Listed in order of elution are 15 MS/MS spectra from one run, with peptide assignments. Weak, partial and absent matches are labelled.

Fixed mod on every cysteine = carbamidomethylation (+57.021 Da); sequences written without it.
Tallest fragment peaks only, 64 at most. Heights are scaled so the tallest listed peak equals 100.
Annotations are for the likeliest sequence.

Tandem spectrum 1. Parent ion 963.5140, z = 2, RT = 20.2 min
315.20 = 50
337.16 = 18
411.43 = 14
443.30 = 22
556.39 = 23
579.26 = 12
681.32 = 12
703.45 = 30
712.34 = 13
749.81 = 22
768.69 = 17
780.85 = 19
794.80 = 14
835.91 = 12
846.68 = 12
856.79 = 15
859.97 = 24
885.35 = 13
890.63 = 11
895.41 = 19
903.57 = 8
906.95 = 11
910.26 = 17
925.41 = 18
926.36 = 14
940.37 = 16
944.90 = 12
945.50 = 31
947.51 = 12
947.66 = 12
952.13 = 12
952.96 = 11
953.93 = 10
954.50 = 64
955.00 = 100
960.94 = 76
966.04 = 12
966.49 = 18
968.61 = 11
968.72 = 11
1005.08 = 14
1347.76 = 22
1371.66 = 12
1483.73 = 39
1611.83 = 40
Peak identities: 315.20 (y(3) +PAK), 443.30 (y(4) +K), 556.39 (y(5) +L), 703.45 (y(6) +F), 903.57 (y(8) +TV), 1347.76 (y(12)), 337.16 (b(3) +AHQ), 579.26 (b(5) +NQ), 895.41 (b(8) +TTN), 1483.73 (b(13)), 1611.83 (b(14) +K), 954.50 (precursor-H2O^2+), 955.00 (precursor-NH3^2+)
Best hit: AHQNQTTNQTVFLKPAK - high
Formula: C84H136N26O26; Precursor mass error: +0.8 ppm; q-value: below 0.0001; Measured neutral mass: 1925.013 Da

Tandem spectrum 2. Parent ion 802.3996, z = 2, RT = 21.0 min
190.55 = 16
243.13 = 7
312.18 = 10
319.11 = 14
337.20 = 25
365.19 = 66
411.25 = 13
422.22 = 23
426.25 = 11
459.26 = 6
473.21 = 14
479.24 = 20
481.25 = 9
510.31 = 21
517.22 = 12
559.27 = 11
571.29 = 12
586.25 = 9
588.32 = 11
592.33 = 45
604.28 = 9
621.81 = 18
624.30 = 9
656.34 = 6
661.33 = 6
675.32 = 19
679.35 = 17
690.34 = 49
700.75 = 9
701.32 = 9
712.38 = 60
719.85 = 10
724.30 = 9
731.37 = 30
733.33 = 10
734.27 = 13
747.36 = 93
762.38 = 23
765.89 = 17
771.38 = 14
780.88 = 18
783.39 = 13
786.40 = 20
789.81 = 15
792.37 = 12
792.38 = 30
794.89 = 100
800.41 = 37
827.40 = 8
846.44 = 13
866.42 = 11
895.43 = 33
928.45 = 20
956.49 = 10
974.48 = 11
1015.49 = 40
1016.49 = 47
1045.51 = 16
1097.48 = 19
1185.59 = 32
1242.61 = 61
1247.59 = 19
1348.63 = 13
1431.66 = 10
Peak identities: 459.26 (y(4)), 588.32 (y(5) +E), 974.48 (y(8) +EEK), 1045.51 (y(9) +A), 1247.59 (y(11) +SD), 624.30 (y(11)^2+), 1348.63 (y(12) +T), 731.37 (y(13)^2+ +L), 559.27 (b(6)), 1016.49 (b(10)), 571.29 (y(5)-NH3), 956.49 (y(8)-H2O), 479.24 (y(8)-NH3^2+)
Best hit: AALTSDAEEKENVAR - high
Formula: C65H110N20O27; Precursor mass error: -0.2 ppm; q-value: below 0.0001; Measured neutral mass: 1602.785 Da

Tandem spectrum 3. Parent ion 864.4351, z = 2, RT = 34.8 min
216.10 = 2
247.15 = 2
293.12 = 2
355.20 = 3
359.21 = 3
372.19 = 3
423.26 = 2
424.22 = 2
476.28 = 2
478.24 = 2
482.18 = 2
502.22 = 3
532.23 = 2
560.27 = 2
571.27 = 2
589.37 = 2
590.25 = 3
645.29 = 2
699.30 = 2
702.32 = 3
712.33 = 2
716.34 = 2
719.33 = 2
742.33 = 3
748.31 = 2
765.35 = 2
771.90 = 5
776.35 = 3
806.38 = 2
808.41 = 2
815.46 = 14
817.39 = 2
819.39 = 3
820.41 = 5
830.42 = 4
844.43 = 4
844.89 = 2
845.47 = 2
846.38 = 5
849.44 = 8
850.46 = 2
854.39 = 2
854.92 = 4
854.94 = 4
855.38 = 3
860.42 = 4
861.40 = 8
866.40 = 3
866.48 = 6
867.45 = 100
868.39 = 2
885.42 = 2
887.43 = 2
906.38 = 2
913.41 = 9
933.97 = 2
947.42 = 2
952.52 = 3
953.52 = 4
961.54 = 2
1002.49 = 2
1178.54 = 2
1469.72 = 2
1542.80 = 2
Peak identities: 476.28 (y(4)), 589.37 (y(5) +I), 815.46 (y(7) +PE), 952.52 (y(8) +H), 355.20 (b(4)), 776.35 (b(7) +YEE), 913.41 (b(8) +H)
Best hit: SPLGYEEHPEITVTR - fairly high
Formula: C76H118N20O26; Precursor mass error: +1.8 ppm; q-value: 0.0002; Measured neutral mass: 1726.856 Da

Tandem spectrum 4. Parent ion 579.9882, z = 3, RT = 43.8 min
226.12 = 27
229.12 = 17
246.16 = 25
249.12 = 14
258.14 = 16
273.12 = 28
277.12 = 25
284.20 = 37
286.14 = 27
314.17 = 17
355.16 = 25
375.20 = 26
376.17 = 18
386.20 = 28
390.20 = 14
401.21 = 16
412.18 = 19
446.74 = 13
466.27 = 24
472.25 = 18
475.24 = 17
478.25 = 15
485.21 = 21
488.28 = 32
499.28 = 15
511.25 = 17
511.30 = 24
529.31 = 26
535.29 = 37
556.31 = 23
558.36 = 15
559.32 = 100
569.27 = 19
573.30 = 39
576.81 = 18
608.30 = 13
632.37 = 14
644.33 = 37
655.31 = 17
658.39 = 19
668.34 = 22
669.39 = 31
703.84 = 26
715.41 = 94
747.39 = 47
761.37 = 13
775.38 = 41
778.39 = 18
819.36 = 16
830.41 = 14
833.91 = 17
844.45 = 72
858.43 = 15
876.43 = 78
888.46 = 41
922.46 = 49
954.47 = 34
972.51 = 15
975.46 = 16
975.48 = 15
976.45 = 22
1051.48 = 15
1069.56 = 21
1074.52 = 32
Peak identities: 246.16 (y(2) +AR), 375.20 (y(3) +E), 488.28 (y(4) +I), 559.32 (y(5) +A), 658.39 (y(6) +V), 715.41 (y(7) +G), 844.45 (y(8) +E), 972.51 (y(9) +Q), 1069.56 (y(10) +P), 535.29 (y(10)^2+), 284.20 (b(3) +VAL), 669.39 (b(7)), 273.12 (int. SGQ), 286.14 (int. EGV), 314.17 (int. AIE), 355.16 (int. PQE), 386.20 (int. LSGQ), 412.18 (int. PQEG), 511.25 (int. PQEGV)
Best hit: VALLSGQPQEGVAIEAR - high
Formula: C75H128N22O25; Precursor mass error: +0.4 ppm; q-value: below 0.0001; Measured neutral mass: 1736.943 Da

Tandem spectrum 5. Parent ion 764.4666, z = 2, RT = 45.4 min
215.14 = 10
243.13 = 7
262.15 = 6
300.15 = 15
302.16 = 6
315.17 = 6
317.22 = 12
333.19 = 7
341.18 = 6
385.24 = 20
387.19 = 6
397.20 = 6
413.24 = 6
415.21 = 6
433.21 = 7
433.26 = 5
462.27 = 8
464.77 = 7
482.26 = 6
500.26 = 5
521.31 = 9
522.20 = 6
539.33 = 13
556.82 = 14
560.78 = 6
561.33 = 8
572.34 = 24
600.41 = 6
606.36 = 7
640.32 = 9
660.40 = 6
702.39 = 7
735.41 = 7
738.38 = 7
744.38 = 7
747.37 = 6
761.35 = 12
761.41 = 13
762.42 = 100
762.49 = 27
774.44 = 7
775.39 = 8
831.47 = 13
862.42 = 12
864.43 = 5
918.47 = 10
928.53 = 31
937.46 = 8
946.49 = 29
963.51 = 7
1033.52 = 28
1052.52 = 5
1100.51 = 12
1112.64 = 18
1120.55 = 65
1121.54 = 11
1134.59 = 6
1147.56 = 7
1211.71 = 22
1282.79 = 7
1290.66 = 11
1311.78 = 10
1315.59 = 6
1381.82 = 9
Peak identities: 317.22 (y(3) +VAK), 600.41 (y(6) +IAV), 433.26 (b(3) +YLR), 928.53 (b(8)), 464.77 (b(8)^2+), 521.31 (b(9)^2+ +I), 1112.64 (b(10) +A), 556.82 (b(10)^2+), 1211.71 (b(11) +V), 606.36 (b(11)^2+), 1381.82 (b(13) +VA), 539.33 (y(11)-H2O^2+)
Best hit: YLRPLVADIAVVAK - fairly high
Formula: C72H122N18O18; Precursor mass error: +0.1 ppm; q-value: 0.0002; Measured neutral mass: 1526.919 Da

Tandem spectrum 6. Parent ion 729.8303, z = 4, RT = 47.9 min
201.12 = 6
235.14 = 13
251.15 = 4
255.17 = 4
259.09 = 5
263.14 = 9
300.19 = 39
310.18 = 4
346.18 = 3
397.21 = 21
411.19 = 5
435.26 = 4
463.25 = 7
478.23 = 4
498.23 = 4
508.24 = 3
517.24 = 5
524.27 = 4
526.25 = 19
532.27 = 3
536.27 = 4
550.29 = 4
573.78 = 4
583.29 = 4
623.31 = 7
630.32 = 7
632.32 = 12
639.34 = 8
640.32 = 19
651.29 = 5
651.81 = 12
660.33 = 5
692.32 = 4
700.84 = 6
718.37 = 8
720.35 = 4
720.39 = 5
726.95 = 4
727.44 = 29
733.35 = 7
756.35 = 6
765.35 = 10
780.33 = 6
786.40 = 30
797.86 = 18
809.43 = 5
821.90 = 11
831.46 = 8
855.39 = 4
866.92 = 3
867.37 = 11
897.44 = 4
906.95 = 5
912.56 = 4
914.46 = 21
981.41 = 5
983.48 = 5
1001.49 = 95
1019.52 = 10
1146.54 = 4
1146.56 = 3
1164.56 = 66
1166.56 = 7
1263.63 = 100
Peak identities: 536.27 (y(5)), 651.29 (y(6) +D), 780.33 (y(7) +E), 867.37 (y(8) +S), 981.41 (y(9) +N), 251.15 (b(2) +HL), 651.81 (b(11)^2+), 733.35 (b(12)^2+ +Y), 797.86 (b(13)^2+ +E)
Best hit: HLSDMPIHELEYELNNNSEDNTSSK - fairly high
Formula: C121H186N34O48S; Precursor mass error: +1.4 ppm; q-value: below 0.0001; Measured neutral mass: 2915.292 Da

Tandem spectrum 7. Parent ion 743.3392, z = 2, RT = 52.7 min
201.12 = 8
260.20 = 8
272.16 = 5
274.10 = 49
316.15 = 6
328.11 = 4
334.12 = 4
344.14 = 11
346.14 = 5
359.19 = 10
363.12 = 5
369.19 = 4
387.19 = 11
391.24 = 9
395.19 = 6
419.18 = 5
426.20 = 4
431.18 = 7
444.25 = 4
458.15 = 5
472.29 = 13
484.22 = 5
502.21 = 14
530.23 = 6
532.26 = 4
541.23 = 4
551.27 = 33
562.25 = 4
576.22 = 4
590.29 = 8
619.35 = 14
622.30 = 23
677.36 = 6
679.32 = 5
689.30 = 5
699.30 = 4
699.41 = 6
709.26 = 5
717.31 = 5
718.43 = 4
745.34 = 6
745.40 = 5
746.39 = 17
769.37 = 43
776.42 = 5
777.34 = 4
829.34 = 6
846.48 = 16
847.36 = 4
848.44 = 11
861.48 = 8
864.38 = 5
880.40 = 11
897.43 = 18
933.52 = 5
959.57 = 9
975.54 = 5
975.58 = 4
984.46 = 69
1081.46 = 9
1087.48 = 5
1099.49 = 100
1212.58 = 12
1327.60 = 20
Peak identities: 260.20 (y(2) +LK), 391.24 (y(3) +M), 551.27 (y(4) +C), 622.30 (y(5) +A), 769.37 (y(6) +F), 897.43 (y(7) +Q), 984.46 (y(8) +S), 1099.49 (y(9) +D), 1212.58 (y(10) +L), 1327.60 (y(11) +D), 274.10 (b(3) +SAD), 387.19 (b(4) +L), 502.21 (b(5) +D), 717.31 (b(7) +SQ), 864.38 (b(8) +F), 880.40 (y(7)-NH3), 484.22 (y(8)-NH3^2+), 699.30 (b(7)-H2O), 359.19 (a(4)), 344.14 (int. DLD), 431.18 (int. DLDS)
Best hit: SADLDSQFACMLK - high
Formula: C62H100N16O22S2; Precursor mass error: -0.1 ppm; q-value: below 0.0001; Measured neutral mass: 1484.664 Da

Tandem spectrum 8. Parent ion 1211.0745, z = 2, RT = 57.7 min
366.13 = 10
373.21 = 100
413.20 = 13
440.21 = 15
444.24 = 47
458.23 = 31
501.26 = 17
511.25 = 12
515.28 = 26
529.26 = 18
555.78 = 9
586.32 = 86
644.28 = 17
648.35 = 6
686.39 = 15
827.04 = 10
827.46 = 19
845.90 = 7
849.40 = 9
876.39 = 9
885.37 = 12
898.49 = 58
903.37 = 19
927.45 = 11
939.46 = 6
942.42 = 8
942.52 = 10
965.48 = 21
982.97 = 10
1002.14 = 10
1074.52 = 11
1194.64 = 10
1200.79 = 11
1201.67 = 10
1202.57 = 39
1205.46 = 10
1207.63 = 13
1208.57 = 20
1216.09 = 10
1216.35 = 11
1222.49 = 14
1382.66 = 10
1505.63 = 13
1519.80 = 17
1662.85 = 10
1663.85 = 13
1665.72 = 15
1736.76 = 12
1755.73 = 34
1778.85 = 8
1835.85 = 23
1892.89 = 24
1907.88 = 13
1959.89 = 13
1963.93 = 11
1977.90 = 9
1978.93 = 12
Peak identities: 373.21 (y(3) +PEK), 444.24 (y(4) +A), 515.28 (y(5) +A), 586.32 (y(6) +A), 827.46 (y(9) +AAV), 898.49 (y(10) +A), 1662.85 (y(18)), 1892.89 (y(20) +DD), 1963.93 (y(21) +A), 458.23 (b(5)), 529.26 (b(6) +A), 644.28 (b(7) +D), 903.37 (b(10) +DGS), 1222.49 (b(13) +GDF), 1665.72 (b(18)), 1736.76 (b(19) +A), 1835.85 (b(20) +V), 1977.90 (b(22) +AA), 440.21 (b(5)-H2O), 511.25 (b(6)-H2O), 885.37 (b(10)-H2O), 1505.63 (b(16)-H2O), 1959.89 (b(22)-H2O), 1202.57 (precursor-NH3^2+), 1663.85 (y(18) 13C)
Best hit: ADATVADDGSGDFTTVAAAVAAAPEK - high
Formula: C102H161N27O41; Precursor mass error: +0.0 ppm; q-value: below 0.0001; Measured neutral mass: 2420.134 Da

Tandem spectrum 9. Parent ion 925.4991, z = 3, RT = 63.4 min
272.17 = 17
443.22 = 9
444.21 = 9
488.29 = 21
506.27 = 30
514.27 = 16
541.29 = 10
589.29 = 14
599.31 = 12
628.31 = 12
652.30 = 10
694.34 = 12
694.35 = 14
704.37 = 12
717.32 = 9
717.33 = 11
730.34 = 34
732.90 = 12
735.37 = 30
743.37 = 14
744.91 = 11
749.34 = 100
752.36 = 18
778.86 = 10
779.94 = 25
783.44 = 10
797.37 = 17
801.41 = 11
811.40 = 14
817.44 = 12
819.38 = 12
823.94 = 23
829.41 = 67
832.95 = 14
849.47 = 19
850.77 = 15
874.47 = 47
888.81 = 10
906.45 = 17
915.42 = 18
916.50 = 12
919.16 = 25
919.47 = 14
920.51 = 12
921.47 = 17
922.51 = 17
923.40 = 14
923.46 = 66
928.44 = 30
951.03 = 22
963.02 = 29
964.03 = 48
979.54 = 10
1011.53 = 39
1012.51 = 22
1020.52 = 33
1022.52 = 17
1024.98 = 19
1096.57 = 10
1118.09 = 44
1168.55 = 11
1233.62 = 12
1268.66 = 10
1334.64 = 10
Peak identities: 488.29 (y(4)), 704.37 (y(6) +TD), 817.44 (y(7) +L), 874.47 (y(8) +G), 1011.53 (y(9) +H), 506.27 (y(9)^2+), 599.31 (y(11)^2+ +SV), 1268.66 (y(12) +A), 964.03 (y(18)^2+), 541.29 (b(5)), 735.37 (b(7) +GH), 832.95 (b(16)^2+), 951.03 (b(18)^2+ +VH), 979.54 (b(19)^2+ +G), 732.90 (y(14)-H2O^2+), 744.91 (b(14)-H2O^2+), 823.94 (b(16)-H2O^2+)
Best hit: ILENAGHLPLAYITASVHGLTDIAER - fairly high
Formula: C124H200N34O38; Precursor mass error: -0.3 ppm; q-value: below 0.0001; Measured neutral mass: 2773.475 Da

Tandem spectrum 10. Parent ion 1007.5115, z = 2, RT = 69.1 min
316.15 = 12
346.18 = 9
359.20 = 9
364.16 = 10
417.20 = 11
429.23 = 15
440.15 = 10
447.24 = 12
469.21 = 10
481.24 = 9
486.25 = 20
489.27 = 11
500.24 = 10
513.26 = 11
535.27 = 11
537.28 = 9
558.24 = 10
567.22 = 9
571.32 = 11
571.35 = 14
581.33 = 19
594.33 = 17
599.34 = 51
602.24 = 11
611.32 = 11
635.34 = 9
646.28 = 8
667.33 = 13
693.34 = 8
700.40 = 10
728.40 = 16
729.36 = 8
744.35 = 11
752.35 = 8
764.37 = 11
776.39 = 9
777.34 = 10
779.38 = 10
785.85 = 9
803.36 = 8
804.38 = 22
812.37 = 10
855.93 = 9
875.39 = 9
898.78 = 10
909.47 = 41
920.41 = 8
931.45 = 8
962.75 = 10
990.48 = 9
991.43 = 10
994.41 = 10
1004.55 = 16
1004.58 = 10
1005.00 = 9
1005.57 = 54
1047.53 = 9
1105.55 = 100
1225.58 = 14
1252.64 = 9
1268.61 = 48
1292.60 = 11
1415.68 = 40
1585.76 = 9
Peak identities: 1105.55 (y(9)), 1268.61 (y(10) +Y), 1415.68 (y(11) +F), 1585.76 (y(13) +GL), 316.15 (b(3) +SEV), 429.23 (b(4) +L), 486.25 (b(5) +G), 599.34 (b(6) +L), 909.47 (b(8) +FY), 990.48 (y(8)-H2O), 581.33 (b(6)-H2O), 728.40 (b(7)-H2O), 481.24 (int. GLFY)
Best hit: SEVLGLFYPDLQNDLYK - fairly high
Formula: C94H140N20O29; Precursor mass error: -0.5 ppm; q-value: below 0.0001; Measured neutral mass: 2013.008 Da

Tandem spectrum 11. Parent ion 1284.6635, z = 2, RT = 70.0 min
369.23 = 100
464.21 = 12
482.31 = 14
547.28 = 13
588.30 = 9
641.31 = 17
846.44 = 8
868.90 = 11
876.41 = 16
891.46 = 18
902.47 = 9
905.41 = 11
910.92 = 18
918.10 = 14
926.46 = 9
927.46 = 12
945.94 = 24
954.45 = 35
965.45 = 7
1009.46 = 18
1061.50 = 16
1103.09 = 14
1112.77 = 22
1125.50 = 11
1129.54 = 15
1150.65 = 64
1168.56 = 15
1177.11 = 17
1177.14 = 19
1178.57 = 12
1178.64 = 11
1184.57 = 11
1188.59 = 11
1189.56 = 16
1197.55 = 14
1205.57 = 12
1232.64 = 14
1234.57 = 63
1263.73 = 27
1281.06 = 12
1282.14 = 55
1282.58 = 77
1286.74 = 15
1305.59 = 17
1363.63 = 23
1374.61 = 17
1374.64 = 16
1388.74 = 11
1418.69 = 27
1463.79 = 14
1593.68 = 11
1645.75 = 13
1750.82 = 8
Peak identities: 369.23 (y(3) +PPR), 482.31 (y(4) +I), 1150.65 (y(10)), 1263.73 (y(11) +L), 588.30 (b(7)), 1234.57 (b(13)), 1305.59 (b(14) +A), 1418.69 (b(15) +L)
Best hit: VSLGSSGEGDTIMALPSELEIIPPR - fairly high
Formula: C111H186N28O39S; Precursor mass error: -1.1 ppm; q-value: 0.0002; Measured neutral mass: 2567.312 Da

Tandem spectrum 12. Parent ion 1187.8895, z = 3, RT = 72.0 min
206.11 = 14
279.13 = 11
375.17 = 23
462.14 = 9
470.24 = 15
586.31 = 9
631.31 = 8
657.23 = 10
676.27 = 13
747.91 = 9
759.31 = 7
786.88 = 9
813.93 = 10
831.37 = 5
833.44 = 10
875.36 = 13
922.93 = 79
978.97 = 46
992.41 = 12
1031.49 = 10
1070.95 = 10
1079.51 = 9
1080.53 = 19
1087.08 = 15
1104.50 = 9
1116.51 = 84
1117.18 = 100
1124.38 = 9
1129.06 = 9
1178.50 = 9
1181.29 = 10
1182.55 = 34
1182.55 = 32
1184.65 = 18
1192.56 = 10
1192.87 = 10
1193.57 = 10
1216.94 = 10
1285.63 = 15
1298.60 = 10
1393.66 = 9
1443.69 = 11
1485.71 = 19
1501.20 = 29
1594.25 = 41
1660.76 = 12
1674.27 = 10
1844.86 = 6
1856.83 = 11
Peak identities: 1844.86 (y(15)), 922.93 (y(15)^2+), 1079.51 (y(18)^2+ +AEL), 1129.06 (y(19)^2+ +V), 1285.63 (y(22)^2+ +AEI), 1443.69 (y(25)^2+ +TNT), 1501.20 (y(26)^2+ +D), 1594.25 (y(27)^2+ +W), 1674.27 (y(28)^2+ +C), 1116.51 (y(28)^3+), 375.17 (b(3) +TIC), 676.27 (b(5) +WD), 992.41 (b(8) +TNT), 759.31 (b(6)-H2O), 462.14 (int. CWD)
Best hit: TICWDTNTAEIVAELPAGNNWNFDVHWYPK - fairly high
Formula: C163H229N41O48S; Precursor mass error: +0.2 ppm; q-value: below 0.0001; Measured neutral mass: 3560.647 Da

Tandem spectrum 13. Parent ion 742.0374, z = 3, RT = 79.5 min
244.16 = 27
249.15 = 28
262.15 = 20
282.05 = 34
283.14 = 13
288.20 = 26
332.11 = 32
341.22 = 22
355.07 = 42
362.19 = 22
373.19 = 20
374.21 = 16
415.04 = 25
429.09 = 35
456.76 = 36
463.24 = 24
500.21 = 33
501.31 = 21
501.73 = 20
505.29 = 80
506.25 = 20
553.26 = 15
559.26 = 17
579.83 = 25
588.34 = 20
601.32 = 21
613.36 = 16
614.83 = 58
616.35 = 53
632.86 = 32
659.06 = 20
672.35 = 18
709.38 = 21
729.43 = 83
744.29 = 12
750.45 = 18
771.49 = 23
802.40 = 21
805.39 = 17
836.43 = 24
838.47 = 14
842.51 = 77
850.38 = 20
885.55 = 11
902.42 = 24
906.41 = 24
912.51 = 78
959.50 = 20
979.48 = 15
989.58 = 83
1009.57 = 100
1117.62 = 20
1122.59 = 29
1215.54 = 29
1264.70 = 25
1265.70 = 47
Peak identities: 288.20 (y(2) +LR), 912.51 (y(8)), 456.76 (y(8)^2+), 1009.57 (y(9) +P), 505.29 (y(9)^2+), 1215.54 (b(9)), 463.24 (int. WLY), 500.21 (int. PSEW)
Best hit: EPSEWLYYFPPLAVEDLR - low
Measured neutral mass: 2223.090 Da

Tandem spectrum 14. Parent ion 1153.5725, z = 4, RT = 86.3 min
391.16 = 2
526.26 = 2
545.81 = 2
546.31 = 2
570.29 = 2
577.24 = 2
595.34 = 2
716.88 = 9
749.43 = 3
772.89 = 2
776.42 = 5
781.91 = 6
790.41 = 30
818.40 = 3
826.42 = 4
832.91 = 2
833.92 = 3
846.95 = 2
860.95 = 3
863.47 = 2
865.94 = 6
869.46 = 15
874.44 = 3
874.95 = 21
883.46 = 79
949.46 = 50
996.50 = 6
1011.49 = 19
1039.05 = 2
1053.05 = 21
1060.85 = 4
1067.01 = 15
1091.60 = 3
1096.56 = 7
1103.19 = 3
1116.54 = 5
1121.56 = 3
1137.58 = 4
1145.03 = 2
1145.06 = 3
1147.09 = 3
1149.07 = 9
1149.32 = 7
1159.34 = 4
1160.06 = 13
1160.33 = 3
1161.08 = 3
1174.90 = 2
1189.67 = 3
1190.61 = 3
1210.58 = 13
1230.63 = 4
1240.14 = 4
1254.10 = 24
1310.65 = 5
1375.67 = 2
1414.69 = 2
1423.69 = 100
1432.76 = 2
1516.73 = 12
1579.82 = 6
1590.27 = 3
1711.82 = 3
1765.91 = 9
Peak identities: 1067.01 (y(17)^2+), 1116.54 (y(18)^2+ +V), 1160.06 (y(19)^2+ +S), 1210.58 (y(20)^2+ +T), 1254.10 (y(21)^2+ +S), 1310.65 (y(22)^2+ +I), 1423.69 (y(24)^2+ +PE), 949.46 (y(24)^3+), 1516.73 (y(25)^2+ +W), 1011.49 (y(25)^3+), 1590.27 (y(26)^2+ +F), 1103.19 (y(27)^3+ +Q), 1711.82 (y(28)^2+ +D), 749.43 (b(7)), 863.47 (b(8) +N), 545.81 (b(10)^2+ +NL), 1189.67 (b(11) +V), 595.34 (b(11)^2+), 1432.76 (b(13) +DQ), 716.88 (b(13)^2+), 1579.82 (b(14) +F), 790.41 (b(14)^2+), 1765.91 (b(15) +W), 883.46 (b(15)^2+), 996.50 (b(17)^2+ +PE), 1053.05 (b(18)^2+ +I), 1096.56 (b(19)^2+ +S), 1147.09 (b(20)^2+ +T), 1190.61 (b(21)^2+ +S), 1240.14 (b(22)^2+ +V), 1414.69 (y(24)-H2O^2+), 781.91 (b(14)-NH3^2+), 874.44 (b(15)-H2O^2+), 874.95 (b(15)-NH3^2+), 1149.07 (precursor-H2O^4+), 1149.32 (precursor-NH3^4+), 391.16 (int. DQF), 526.26 (int. WPEI), 577.24 (int. DQFW), 546.31 (b(10)^2+ 13C)
Best hit: LHALSNLNNLVDQFWPEISTSVPIIESLYEDEEFDLHQR - fairly high
Formula: C208H312N52O67; Precursor mass error: +0.1 ppm; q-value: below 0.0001; Measured neutral mass: 4610.261 Da

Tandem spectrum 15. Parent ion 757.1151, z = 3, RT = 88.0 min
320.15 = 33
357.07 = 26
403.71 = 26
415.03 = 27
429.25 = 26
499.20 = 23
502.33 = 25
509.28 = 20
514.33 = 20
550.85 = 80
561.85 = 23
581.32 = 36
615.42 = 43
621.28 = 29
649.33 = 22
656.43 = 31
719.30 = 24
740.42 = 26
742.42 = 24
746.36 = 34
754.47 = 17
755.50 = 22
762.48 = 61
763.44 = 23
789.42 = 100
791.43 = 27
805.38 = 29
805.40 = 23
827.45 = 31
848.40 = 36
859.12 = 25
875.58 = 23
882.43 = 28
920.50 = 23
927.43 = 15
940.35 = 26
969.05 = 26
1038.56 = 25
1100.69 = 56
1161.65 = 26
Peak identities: 502.33 (y(4)), 615.42 (y(5) +I), 762.48 (y(6) +F), 875.58 (y(7) +L), 1100.69 (y(9) +PQ), 550.85 (y(9)^2+), 429.25 (b(4)), 742.42 (y(13)-NH3^2+), 1038.56 (b(10)-H2O)
Best hit: AIMLLLNGETIPQLFITIIR - fairly high
Formula: C106H181N25O27S; Precursor mass error: -2.0 ppm; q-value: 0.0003; Measured neutral mass: 2268.323 Da

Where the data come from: The sample analysed here came from Arabidopsis thaliana. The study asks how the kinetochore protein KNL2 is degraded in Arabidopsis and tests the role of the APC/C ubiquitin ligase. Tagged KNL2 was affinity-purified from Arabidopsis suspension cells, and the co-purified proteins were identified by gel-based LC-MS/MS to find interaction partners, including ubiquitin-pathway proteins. Protein digestion was performed with trypsin. Source instrument: maXis.